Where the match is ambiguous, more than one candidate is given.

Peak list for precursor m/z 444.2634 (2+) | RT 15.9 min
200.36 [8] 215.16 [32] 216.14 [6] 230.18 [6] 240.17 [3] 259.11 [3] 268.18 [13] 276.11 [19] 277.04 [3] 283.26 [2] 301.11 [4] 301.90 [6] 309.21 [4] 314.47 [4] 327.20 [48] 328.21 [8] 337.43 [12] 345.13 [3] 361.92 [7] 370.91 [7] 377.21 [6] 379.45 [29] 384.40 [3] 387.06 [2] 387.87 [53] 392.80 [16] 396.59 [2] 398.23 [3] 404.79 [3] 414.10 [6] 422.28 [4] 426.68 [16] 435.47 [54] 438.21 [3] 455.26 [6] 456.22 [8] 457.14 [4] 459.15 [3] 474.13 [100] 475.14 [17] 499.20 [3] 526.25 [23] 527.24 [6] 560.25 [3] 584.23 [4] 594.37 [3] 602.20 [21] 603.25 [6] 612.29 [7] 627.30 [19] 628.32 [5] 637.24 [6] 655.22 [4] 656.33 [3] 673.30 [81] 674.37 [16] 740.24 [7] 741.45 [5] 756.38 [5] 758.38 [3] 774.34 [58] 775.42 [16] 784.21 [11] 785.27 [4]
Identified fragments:
ion	m/z
y2	276.11
y3	377.21
y4	474.13
y5	602.20
y6	673.30
y6^2	337.43
y7	774.34
y7^2	387.87
b2	215.16
b4	414.10
b6	612.29
y4-18	456.22
y7-18	756.38
b3-18	268.18
b6-18	594.37
p-18^2	435.47
y4 isotope	475.14
y5 isotope	603.25
y6 isotope	674.37
y7 isotope	775.42
Top candidate: LTAKPTKE (very high)
Modifications: none | Molecular formula: C39H70N10O13 | Monoisotopic mass: 886.5124 Da | Share of listed intensity explained: 62% | Bond coverage: 6 of 7 | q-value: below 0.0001 | From protein: Riboflavin biosynthesis protein RibD (ribD, P17618) | Taxon: Bacillus subtilis

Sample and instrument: Sample origin: Bacillus subtilis subsp. subtilis NCIB 3610 = ATCC 6051 = DSM 10. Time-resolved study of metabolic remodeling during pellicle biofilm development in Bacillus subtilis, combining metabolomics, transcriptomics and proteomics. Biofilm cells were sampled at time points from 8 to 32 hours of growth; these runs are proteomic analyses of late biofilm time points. Conditions of this sample: strain: NCIB 3610; material: pellicle biofilm cells; time: 28 h. For digestion, trypsin was used. Fragmentation technique: HCD. Low-resolution MS/MS; allow 0.5 m/z on fragment masses.